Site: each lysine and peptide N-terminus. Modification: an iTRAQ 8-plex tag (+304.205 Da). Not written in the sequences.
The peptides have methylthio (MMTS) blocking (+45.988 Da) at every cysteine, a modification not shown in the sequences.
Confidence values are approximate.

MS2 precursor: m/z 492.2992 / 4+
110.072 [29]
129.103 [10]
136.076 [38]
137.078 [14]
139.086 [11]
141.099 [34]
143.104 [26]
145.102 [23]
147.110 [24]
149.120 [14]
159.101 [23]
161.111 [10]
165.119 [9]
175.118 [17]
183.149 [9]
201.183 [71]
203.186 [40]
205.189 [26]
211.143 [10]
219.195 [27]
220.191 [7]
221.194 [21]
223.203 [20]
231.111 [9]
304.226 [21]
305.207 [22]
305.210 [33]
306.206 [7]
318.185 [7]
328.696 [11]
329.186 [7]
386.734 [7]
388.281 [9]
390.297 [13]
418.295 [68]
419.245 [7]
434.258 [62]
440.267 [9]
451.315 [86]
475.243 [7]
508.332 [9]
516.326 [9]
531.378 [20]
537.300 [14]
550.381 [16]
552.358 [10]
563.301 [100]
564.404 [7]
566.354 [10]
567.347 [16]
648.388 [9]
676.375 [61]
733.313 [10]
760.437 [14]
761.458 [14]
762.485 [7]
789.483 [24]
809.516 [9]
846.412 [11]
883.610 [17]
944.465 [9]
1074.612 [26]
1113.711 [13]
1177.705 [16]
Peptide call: EELLFM[+15.9949]KK (confidence 99%)
Modified residues: oxidation on M6; Theoretical neutral mass: 1965.1737 Da; Precursor error: -3.0 ppm; Share of listed intensity explained: 29%; Bonds covered: 6 of 7; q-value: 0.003; Observed mass: 1965.168 Da; Order not shown by the fragments: F5-M6
Labelled peaks:
- 451.315: y1+ +K
- 883.610: y2+ +K
- 1177.705: y4+ +FM[+15.9949]
- 434.258: b1+ +E
- 563.301: b2+ +E
- 676.375: b3+ +L
- 1113.711: y4-CH4SO+
- 648.388: a3+
- 305.210: tag ion

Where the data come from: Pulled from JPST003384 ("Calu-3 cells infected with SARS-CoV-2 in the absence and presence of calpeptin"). The sample under study is from Homo sapiens. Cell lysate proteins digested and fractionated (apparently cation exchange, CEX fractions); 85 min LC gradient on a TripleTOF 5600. Recorded for this sample: strain: Calu-3; material: cells. The digest was prepared with trypsin. The experiment used TripleTOF 5600 as its mass spectrometer.